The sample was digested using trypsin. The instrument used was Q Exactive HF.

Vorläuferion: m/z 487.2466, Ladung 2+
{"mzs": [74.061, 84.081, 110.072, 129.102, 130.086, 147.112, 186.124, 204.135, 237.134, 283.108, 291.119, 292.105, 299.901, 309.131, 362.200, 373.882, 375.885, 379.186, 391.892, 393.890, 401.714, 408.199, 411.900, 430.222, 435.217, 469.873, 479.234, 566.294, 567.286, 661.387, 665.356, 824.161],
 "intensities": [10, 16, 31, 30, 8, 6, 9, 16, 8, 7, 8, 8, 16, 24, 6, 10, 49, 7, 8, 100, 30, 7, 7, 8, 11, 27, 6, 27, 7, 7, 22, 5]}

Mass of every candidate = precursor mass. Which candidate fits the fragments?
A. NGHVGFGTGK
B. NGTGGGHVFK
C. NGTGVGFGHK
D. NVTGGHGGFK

Option A: NGHVGFGTGK.

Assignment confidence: secure, 99%
Explained peaks: Imm-H at 110.07, y8^2 at 401.71, y1-H2O at 129.10, y6 at 566.29, b3 at 309.13, y7 at 665.36, Imm-K-NH3 at 84.08, y2 at 204.14, Imm-T at 74.06, y2-H2O at 186.12, y1-NH3 at 130.09, b3-H2O at 291.12, y9^2 at 430.22, b3-NH3 at 292.11, b4 at 408.20, y4 at 362.20, y1 at 147.11